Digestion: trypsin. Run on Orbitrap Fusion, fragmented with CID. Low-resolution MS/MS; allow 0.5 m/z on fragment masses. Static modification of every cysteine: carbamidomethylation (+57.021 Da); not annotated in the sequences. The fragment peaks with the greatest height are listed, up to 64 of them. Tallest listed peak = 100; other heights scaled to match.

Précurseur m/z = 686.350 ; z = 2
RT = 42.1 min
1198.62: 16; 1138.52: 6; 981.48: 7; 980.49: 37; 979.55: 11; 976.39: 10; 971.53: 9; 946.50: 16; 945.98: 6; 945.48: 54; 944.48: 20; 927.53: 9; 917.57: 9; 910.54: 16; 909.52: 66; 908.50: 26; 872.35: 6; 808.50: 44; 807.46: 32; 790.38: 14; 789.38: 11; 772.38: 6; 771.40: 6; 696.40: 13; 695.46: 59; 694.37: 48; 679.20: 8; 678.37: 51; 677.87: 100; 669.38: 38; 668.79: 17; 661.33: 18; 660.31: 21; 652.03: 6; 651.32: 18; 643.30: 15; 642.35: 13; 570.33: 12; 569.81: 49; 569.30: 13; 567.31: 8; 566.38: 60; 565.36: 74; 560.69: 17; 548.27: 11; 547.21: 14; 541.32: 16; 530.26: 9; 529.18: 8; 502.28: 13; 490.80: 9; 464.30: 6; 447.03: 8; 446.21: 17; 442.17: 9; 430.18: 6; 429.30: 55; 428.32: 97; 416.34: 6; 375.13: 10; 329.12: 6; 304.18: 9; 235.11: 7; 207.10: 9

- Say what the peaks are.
  a(2)+	207.10
b(2)+	235.11
b(4)-H2O+	375.13
y(4)+	428.32
b(5)-H2O+	446.21
b(5)+	464.30
b(6)-H2O+ or y(5)-H2O+	547.21
y(5)+	565.36
y(11)++	569.30
y(12)++	651.32
b(7)-H2O+	660.31
b(7)+	678.37
b(7)+ iso1	679.20
y(6)+	694.37
b(8)-H2O+	789.38
y(7)-NH3+ or b(8)-NH3+	790.38
y(7)+	807.46
y(8)+	908.50
b(9)+	944.48
y(9)+	979.55

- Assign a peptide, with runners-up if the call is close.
  AYGTATIEHPGVR
How sure: confident, 99%
Lower-ranked matches: none found

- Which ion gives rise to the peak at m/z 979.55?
  m/z 979.55 represents y(9)+, namely the last 9 residues (ATIEHPGVR), charge 1+.

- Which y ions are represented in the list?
  y4, y5, y6, y7, y8, y9, y11 and y12.

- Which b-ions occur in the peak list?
  b2, b5, b7 and b9.